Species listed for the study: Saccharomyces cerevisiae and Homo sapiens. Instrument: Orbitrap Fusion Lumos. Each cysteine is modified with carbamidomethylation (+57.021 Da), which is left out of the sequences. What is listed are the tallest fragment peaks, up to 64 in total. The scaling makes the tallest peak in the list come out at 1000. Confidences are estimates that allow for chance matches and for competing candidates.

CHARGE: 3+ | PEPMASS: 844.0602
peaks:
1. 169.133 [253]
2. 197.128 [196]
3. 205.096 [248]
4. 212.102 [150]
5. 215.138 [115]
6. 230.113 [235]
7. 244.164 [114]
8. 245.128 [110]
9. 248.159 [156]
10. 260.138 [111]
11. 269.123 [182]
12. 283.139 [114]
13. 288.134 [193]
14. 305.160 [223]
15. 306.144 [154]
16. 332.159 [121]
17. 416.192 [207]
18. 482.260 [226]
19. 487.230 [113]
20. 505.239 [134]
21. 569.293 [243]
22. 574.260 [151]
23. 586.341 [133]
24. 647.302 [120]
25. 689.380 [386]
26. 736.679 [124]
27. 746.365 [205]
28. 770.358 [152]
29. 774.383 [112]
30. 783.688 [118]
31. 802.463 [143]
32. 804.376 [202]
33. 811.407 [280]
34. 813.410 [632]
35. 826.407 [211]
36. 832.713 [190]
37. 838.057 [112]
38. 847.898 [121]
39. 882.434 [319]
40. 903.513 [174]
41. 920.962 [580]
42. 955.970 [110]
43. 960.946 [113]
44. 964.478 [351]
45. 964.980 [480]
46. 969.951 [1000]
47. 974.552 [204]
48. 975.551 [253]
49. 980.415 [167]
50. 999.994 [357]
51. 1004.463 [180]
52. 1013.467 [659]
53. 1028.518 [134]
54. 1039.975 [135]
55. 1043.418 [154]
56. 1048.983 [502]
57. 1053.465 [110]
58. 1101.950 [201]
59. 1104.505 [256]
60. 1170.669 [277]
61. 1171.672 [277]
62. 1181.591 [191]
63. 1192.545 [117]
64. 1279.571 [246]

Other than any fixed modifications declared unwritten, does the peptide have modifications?
Yes, specifically phosphorylation on S16.

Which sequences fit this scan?
FGTQASPFSSQLGNKS(+79.97)PFSSFTK [99%]

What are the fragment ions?
205.10 b2 | 212.10 internal TQ-H2O | 230.11 internal TQ | 245.13 internal PF | 248.16 y2 | 288.13 b3-H2O | 306.14 b3 | 332.16 internal SPF | 416.19 b4-H2O | 482.26 y4 | 487.23 b5-H2O | 505.24 b5 | 569.29 y5 | 574.26 b6-H2O | 804.38 y14++ | 811.41 p-H3PO4+++ | 813.41 y7 | 838.06 p-H2O+++ | 847.90 y15++ | 882.43 y8-H3PO4 | 920.96 y17-H3PO4++ | 960.95 y17-H2O++ | 964.48 y18-H3PO4++ | 964.98 y18-H3PO4++ 13C | 969.95 y17++ | 980.42 y8 | 999.99 y19-H3PO4++ | 1004.46 y18-H2O++ | 1013.47 y18++ | 1039.98 y19-H2O++ | 1048.98 y19++ | 1104.51 y20-NH3++ | 1181.59 y11-H3PO4 | 1192.55 b22++ | 1279.57 y11

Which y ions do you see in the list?
y2, y4, y5, y7, y8, y11, y14, y15, y17, y18 and y19.

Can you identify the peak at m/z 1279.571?
The peak at m/z 1279.571 is the ion y11, which here means the last 11 residues (GNKSPFSSFTK), charge 1+.

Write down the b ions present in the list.
b2, b3, b5 and b22.

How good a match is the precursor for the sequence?
Expected m/z 844.0598; deviation +0.4 ppm.